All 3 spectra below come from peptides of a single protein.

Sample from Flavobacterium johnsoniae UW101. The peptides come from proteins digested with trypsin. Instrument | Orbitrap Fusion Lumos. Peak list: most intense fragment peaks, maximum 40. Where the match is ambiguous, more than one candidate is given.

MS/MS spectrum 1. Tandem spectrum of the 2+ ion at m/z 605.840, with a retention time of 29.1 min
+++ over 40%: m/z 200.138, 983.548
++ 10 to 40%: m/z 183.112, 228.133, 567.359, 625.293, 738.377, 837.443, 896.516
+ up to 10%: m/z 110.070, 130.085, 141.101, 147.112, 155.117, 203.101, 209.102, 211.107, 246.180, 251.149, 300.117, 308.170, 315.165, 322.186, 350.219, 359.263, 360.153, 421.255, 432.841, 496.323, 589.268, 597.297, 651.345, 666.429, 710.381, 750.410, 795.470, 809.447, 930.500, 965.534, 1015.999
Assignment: NISTEVAHLVK
Match confidence: firm
Also possible: none close
Fragment annotation: 147.11 = y1 | 246.18 = y2 | 359.26 = y3 | 496.32 = y4 | 567.36 = y5 | 666.43 = y6 | 795.47 = y7 | 896.52 = y8 | 983.55 = y9 | 228.13 = b2 | 315.17 = b3 | 130.09 = y1-NH3 | 965.53 = y9-H2O | 211.11 = b2-NH3 | 200.14 = a2 | 209.10 = internal AH | 251.15 = internal HL | 308.17 = internal VAH | 322.19 = internal AHL | 350.22 = internal HLV | 421.26 = internal VAHL | 110.07 = imm(H)

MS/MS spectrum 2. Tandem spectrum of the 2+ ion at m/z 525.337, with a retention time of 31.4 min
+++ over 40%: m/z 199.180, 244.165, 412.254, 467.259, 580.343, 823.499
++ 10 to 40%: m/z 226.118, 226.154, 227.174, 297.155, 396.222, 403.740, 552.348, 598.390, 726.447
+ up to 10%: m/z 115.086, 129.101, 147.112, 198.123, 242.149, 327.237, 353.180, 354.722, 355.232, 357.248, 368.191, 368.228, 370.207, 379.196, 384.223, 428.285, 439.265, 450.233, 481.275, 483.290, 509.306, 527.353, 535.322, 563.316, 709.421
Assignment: IIPQAVAIPK
Match confidence: firm
Also possible: none close
Fragment annotation: 147.11 = y1 | 244.17 = y2 | 357.25 = y3 | 428.29 = y4 | 527.35 = y5 | 598.39 = y6 | 726.45 = y7 | 823.50 = y8 | 412.25 = y8²⁺ | 227.17 = b2 | 129.10 = y1-H2O | 226.15 = y2-H2O | 709.42 = y7-NH3 | 403.74 = y8-NH3²⁺ | 199.18 = a2 | 198.12 = internal PQ-CO | 226.12 = internal PQ | 242.15 = internal AVA | 297.16 = internal PQA | 355.23 = internal AVAI | 370.21 = internal QAVA | 396.22 = internal PQAV | 467.26 = internal PQAVA | 580.34 = internal PQAVAI

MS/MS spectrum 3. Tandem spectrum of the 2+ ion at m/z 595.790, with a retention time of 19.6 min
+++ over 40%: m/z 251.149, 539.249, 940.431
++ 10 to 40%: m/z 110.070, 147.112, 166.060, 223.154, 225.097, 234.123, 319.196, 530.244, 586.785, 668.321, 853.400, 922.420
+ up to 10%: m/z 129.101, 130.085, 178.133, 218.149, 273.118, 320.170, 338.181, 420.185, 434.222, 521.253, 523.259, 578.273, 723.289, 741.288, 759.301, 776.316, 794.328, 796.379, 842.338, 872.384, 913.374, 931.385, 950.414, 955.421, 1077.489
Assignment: IHSGQFSDTAK
Match confidence: firm
Also possible: none close
Fragment annotation: 147.11 = y1 | 218.15 = y2 | 319.20 = y3 | 434.22 = y4 | 521.25 = y5 | 668.32 = y6 | 796.38 = y7 | 853.40 = y8 | 940.43 = y9 | 1077.49 = y10 | 539.25 = y10²⁺ | 251.15 = b2 | 338.18 = b3 | 523.26 = b5 | 872.38 = b8 | 129.10 = y1-H2O | 130.09 = y1-NH3 | 922.42 = y9-H2O | 530.24 = y10-H2O²⁺ | 320.17 = b3-H2O | 955.42 = b9-H2O | 223.15 = a2 | 586.79 = parent-H2O²⁺ | 225.10 = internal HS | 273.12 = internal SGQ | 420.19 = internal SGQF | 110.07 = imm(H)

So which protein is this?
D-lactate dehydrogenase (Cytochrome) (Fjoh_4811, A5FAF2).

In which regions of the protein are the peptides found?
IIPQAVAIPK (37-46), NISTEVAHLVK (465-475), IHSGQFSDTAK (854-864).

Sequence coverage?
Sequence coverage is 3% (32 of 971 residues).